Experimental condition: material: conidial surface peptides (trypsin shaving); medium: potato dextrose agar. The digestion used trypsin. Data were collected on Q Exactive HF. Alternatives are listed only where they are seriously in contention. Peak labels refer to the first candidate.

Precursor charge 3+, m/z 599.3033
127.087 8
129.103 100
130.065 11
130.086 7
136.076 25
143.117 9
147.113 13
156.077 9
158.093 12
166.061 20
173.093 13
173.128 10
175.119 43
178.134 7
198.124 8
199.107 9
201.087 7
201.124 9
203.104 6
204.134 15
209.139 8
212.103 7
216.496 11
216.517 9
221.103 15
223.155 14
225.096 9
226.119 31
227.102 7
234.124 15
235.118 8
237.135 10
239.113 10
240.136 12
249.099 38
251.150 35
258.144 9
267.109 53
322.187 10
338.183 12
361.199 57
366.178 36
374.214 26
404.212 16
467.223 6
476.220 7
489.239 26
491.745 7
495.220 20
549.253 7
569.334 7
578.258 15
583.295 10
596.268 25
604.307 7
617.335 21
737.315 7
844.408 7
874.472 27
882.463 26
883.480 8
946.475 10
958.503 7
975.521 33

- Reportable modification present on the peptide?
  Yes. Present: acetylation on the N-terminus.

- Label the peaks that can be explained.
  y1: 175.119
y3: 374.214
y4: 489.239
y5: 617.335
y8: 874.472
y9: 975.521
b2: 267.109
b3: 366.178
b4: 495.220
b5: 596.268
y1-NH3: 158.093
y9-NH3: 958.503
b2-H2O: 249.099
b5-H2O: 578.258
a2: 239.113
a3: 338.183
a4: 467.223
int. GSL-H2O: 240.136
int. GSL: 258.144

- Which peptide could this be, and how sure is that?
  1) (+42.01)-SHVETPQTGSLKDQAR (confidence 99%)

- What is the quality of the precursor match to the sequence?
  The error is +1.1 ppm, given a calculated m/z of 599.3026.

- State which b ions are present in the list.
  b2, b3, b4 and b5.

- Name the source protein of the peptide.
  LEM3/CDC50 family protein (AFUA_1G07740, Q4WJ00, Aspergillus fumigatus), residues 2 to 17; it is shared, with other genes numbering 1.

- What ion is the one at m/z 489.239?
  The peak at m/z 489.239 belongs to y4, i.e. the last 4 residues (DQAR), charge 1+.